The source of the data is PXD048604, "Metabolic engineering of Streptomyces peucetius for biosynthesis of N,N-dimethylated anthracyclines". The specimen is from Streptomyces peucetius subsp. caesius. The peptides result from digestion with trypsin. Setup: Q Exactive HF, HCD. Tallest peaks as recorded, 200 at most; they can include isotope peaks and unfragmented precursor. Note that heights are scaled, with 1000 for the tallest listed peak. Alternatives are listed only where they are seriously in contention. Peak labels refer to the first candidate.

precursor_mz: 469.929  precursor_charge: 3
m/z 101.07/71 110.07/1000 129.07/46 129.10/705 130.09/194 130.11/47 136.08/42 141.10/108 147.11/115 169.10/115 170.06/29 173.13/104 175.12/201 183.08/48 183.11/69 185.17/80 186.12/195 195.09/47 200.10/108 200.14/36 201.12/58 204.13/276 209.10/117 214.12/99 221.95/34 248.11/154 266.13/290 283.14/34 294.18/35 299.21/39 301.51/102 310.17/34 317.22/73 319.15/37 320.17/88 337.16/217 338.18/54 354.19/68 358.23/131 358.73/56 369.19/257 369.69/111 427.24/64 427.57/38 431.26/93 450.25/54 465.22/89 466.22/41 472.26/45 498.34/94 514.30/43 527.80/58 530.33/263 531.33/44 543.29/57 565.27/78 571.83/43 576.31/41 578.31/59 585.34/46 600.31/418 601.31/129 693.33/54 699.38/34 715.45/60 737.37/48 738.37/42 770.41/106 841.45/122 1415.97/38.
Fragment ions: 101.07 [a2] | 110.07 [Imm-H] | 129.07 [b2] | 129.10 [y1-H2O] | 130.09 [y1-NH3] | 130.11 [y1-H2O iso1] | 147.11 [y1] | 186.12 [y2-H2O] | 200.10 [AQ internal] | 204.13 [y2] | 209.10 [AH internal] | 214.12 [VN internal] | 248.11 [b3-H2O] | 266.13 [b3] | 299.21 [y3-H2O] | 317.22 [y3] | 319.15 [b4-H2O] | 337.16 [b4] | 358.23 [y7²⁺] | 358.73 [y7²⁺ iso1] | 427.24 [y12³⁺] | 427.57 [y12³⁺ iso1] | 431.26 [y4] | 465.22 [b5] | 527.80 [y10-NH3²⁺] | 530.33 [y5] | 571.83 [y11²⁺] | 578.31 [b6] | 693.33 [b7] | 715.45 [y7]
First choice: GAHAQLDGKVNIGK
How sure: secure
Next best: none found
Theoretical neutral mass: 1406.7630 Da | Bond coverage: 11 of 13 | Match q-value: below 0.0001 | Precursor neutral mass: 1406.765 Da